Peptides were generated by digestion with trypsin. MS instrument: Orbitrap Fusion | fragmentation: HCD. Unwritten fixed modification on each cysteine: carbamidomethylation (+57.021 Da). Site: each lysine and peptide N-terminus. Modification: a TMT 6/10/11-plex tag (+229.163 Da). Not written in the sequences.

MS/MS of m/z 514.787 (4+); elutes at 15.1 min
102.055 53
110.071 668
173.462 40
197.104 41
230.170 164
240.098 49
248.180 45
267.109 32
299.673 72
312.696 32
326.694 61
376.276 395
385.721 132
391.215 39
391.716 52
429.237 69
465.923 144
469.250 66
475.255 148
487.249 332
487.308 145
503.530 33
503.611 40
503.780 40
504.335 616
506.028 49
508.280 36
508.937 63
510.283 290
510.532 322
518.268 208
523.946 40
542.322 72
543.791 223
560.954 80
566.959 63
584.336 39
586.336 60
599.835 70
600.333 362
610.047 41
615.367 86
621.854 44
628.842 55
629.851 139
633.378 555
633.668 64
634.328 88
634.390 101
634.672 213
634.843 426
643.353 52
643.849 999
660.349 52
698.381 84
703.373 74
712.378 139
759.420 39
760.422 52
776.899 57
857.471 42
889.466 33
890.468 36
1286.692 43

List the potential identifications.
TNREQDLLSHEQK [99%]

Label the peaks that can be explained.
* 102.055 = imm(E)
* 110.071 = imm(H)
* 230.170 = tag ion
* 267.109 = internal HE
* 376.276 = y1
* 385.721 = y4²⁺
* 429.237 = y5²⁺
* 475.255 = b10³⁺
* 487.249 = b6²⁺
* 487.308 = y2-NH3
* 504.335 = y2
* 510.283 = precursor-H2O⁴⁺
* 510.532 = precursor-NH3⁴⁺
* 518.268 = b11³⁺
* 542.322 = y7²⁺
* 543.791 = b7²⁺
* 560.954 = b12³⁺
* 584.336 = b3-NH3
* 599.835 = y8²⁺
* 600.333 = b8²⁺
* 615.367 = y3-H2O
* 633.378 = y3
* 634.843 = b9-H2O²⁺
* 643.849 = b9²⁺
* 703.373 = b10-H2O²⁺
* 712.378 = b10²⁺
* 776.899 = b11²⁺
* 857.471 = y5
* 1286.692 = b9

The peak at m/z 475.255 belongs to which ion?
The annotation at m/z 475.255 is b10³⁺, which stands for the first 10 residues (TNREQDLLSH), charge 3+.

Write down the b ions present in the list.
b6, b7, b8, b9, b10, b11 and b12.

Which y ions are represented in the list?
y1, y2, y3, y4, y5, y7 and y8.